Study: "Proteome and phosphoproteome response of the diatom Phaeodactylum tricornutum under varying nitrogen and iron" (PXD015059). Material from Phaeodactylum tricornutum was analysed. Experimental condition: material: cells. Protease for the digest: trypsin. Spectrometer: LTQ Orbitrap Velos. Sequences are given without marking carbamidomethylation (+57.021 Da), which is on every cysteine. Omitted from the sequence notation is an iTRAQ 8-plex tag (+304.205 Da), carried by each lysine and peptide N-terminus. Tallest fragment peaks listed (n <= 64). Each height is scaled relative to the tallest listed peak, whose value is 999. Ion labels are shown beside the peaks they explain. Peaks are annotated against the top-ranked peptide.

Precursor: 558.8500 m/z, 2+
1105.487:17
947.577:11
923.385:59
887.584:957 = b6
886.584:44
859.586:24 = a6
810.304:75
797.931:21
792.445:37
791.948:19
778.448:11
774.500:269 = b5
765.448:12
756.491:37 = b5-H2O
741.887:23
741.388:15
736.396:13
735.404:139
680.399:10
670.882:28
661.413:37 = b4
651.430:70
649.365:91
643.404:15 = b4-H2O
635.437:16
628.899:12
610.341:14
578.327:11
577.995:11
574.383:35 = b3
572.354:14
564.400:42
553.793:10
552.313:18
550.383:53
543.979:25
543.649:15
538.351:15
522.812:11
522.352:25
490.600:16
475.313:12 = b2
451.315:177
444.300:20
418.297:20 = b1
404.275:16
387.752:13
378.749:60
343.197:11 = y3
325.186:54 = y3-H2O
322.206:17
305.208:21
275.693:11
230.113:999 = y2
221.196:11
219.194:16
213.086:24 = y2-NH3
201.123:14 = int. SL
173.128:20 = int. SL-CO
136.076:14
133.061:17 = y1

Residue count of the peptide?
Residues: 8.

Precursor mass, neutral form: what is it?
A neutral mass of 1115.685 Da follows from (m/z − 1.00728) × 2.

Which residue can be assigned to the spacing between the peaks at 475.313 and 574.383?
Observed difference: 99.070. Matching residue: valine (V). Residue mass: 99.068.

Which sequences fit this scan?
LGVSLIPN - 0.99

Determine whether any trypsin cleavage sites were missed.
Count: 0.